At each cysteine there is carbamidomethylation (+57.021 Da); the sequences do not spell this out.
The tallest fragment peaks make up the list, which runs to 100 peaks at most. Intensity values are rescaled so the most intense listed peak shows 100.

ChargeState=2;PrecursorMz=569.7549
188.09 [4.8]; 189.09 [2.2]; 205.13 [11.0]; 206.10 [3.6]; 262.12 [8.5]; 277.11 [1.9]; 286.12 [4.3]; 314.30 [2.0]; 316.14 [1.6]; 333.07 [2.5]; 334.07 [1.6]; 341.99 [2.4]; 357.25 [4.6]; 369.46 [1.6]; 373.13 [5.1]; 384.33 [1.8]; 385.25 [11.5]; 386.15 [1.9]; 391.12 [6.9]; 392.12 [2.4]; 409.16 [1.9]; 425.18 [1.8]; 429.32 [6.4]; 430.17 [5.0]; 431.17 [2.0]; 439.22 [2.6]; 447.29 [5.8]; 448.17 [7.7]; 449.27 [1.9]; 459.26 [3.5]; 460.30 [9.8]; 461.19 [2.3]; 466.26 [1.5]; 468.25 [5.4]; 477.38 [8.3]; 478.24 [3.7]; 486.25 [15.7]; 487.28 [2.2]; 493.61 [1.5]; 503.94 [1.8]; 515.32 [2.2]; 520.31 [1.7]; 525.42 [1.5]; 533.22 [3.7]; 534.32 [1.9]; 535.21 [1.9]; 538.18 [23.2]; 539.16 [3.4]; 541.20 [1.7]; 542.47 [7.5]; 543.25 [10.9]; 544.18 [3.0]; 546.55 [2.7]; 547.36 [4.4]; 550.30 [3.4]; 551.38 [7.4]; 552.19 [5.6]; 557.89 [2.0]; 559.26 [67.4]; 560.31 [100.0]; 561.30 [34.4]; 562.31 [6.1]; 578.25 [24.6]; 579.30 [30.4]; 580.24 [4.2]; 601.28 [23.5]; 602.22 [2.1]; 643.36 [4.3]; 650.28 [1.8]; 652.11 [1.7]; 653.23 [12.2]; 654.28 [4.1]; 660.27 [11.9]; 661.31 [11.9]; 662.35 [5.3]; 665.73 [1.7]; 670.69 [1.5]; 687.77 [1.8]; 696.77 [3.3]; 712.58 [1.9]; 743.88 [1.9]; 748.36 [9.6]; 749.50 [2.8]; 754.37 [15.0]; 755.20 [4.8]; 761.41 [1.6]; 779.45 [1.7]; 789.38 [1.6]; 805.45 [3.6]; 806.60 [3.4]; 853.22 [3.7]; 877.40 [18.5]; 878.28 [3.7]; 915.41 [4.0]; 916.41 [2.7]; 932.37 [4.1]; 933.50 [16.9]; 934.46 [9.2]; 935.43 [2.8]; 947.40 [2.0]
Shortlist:
1. VADVTDFEGW, confident
Chemical formula: C52H71N11O18
Mass error: -2.3 ppm
Backbone bonds with an ion: 7 of 9
Protein's organism: Homo sapiens
Order not shown by the fragments: V1-D3
Fragment ions:
m/z 205.13: y1
m/z 262.12: y2
m/z 286.12: b3
m/z 357.25: a4
m/z 373.13: y3-H2O
m/z 385.25: b4
m/z 386.15: b4+i
m/z 391.12: y3
m/z 392.12: y3+i
m/z 468.25: b5-H2O
m/z 486.25: b5
m/z 487.28: b5+i
m/z 538.18: y4
m/z 539.16: y4+i
m/z 560.31: p-H2O^2
m/z 601.28: b6
m/z 602.22: b6+i
m/z 653.23: y5
m/z 654.28: y5+i
m/z 748.36: b7
m/z 749.50: b7+i
m/z 754.37: y6
m/z 755.20: y6+i
m/z 877.40: b8
m/z 878.28: b8+i
m/z 934.46: b9
m/z 935.43: b9+i

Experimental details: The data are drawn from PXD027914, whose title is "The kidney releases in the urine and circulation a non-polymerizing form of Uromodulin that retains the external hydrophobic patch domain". The sample material stems from Homo sapiens. Conditions of this sample: method: Orbitrap Fusion Lumos, chymotrypsin digest, CID. Proteolytic enzyme: chymotrypsin. Dissociation method: CID. Expect fragment mass errors of up to 0.5 m/z.